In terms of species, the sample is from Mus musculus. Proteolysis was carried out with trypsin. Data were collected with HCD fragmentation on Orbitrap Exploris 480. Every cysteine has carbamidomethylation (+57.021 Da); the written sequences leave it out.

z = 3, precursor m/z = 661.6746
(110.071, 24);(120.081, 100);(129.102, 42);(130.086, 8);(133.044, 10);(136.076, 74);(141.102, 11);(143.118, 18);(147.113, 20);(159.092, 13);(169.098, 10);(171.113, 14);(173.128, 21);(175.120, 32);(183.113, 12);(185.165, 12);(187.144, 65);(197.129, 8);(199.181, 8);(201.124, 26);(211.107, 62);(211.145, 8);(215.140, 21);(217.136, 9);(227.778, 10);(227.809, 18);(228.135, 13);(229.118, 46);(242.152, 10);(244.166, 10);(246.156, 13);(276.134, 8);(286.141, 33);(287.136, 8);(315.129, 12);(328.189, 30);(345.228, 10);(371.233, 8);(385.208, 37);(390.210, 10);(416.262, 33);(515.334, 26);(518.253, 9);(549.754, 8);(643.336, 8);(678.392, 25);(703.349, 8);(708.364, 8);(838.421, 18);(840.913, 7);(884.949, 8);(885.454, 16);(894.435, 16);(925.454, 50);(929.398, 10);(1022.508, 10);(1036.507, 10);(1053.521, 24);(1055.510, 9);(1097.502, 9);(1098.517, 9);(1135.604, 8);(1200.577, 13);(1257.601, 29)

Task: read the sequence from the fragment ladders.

Precursor neutral mass is 1982.002 Da (m/z 661.6746, charge state 3+).

y series | from C-terminus | start H2O + H+ (19.018):
y1 175.120: +156.102 = R
y2 246.156: +71.036 = A
y3 345.228: +99.072 = V
y4 416.262: +71.034 = A
y5 515.334: +99.072 = V
y6 678.392: +163.058 = Y
y7 838.421: +160.029 = C(+57.02)
y8 925.454: +87.033 = S
y9 1053.521: +128.067 = Q
y10 1200.577: +147.056 = F
y11 1257.601: +57.024 = G
Spacing between the final y ion and MH+: 725.41 = a gap (residues unknown)

The b ions, taken from the N-terminus, build up from a proton (1.007):
b2 229.118: +228.111 = a mass that would fit D + L/I, or E + V, or M + P
b3 328.189: +99.071 = V
b4 385.208: +57.019 = G

b 385.208 plus y 1257.601 differs from the neutral mass plus two protons by 341.21 = a gap (residues unknown)

Sequence with mass gaps: [228.111]VG[341.21]GFQSCYVAVAR.

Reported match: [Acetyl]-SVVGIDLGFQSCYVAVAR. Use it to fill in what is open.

228.111 = [Acetyl]-SV (calculated 228.111)
341.21 = IDL (calculated 341.195)
The whole peptide comes to 1981.993 Da, against 1982.002 measured.

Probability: 90%
Peak assignments: 175.120 (y1+), 246.156 (y2+), 345.228 (y3+), 416.262 (y4+), 515.334 (y5+), 678.392 (y6+), 838.421 (y7+), 925.454 (y8+), 1053.521 (y9+), 1200.577 (y10+), 1257.601 (y11+), 229.118 (b2+), 328.189 (b3+), 385.208 (b4+), 1036.507 (y9-NH3+), 518.253 (y9-H2O++), 211.107 (b2-H2O+), 201.124 (a2+), 143.118 (int GI-CO), 171.113 (int GI), 242.152 (int AVA), 276.134 (int FQ), 286.141 (int GID), 120.081 (imm(F)), 133.044 (imm(C(cam))), 136.076 (imm(Y))